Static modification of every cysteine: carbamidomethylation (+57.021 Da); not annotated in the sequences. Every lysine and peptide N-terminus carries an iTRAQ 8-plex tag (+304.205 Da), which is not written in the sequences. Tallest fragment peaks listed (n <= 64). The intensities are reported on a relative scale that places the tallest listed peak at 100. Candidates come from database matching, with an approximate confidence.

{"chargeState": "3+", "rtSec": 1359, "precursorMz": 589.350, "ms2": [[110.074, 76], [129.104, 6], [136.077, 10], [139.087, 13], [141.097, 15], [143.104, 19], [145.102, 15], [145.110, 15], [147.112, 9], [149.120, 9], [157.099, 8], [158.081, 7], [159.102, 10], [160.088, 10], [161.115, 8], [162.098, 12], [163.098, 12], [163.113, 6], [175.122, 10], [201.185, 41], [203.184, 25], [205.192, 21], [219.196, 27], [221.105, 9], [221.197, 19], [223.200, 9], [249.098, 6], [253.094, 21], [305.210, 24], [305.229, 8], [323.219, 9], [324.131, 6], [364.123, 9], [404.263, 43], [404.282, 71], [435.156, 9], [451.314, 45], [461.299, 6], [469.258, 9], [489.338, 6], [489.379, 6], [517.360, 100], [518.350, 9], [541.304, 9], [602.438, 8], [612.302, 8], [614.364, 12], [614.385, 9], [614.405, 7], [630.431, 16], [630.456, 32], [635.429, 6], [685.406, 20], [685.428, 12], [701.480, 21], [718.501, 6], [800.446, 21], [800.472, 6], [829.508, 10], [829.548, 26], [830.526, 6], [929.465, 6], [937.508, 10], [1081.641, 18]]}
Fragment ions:
m/z 451.314: y1 +K
m/z 614.385: y2 +Y
m/z 685.428: y3 +A
m/z 800.446: y4 +D
m/z 937.508: y5 +H
m/z 469.258: y5 2+
m/z 404.282: b1 +V
m/z 517.360: b2 +L
m/z 630.456: b3 +I
m/z 701.480: b4 +A
m/z 829.548: b5 +Q
m/z 1081.641: b7 +HD
m/z 489.379: a2
m/z 253.094: HD internal
m/z 324.131: HDA internal
m/z 110.074: Imm-H
m/z 136.077: Imm-Y
Match: VLIAQHDAYK
Certainty: almost certain
PTMs: only the fixed ones | Molecular formula: C67[13C]14H132N20[15N]2O21 | Theoretical neutral mass: 1765.0348 Da | Share of listed intensity explained: 46% | Cleavages seen: 9 of 9 | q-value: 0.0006 | Protein match: Electron transfer flavoprotein subunit alpha, mitochondrial (ETFA, A0ABI7Y222) | Location: 161-170 | Taxon: Felis catus | Order taken from the database: none

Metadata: Sample origin: Felis catus. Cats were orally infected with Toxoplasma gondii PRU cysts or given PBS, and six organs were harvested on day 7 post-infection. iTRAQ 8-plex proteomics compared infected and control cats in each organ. Experimental condition: time: 7 days post-infection. Enzymatic digestion was performed using trypsin. Instrument used: TripleTOF 5600.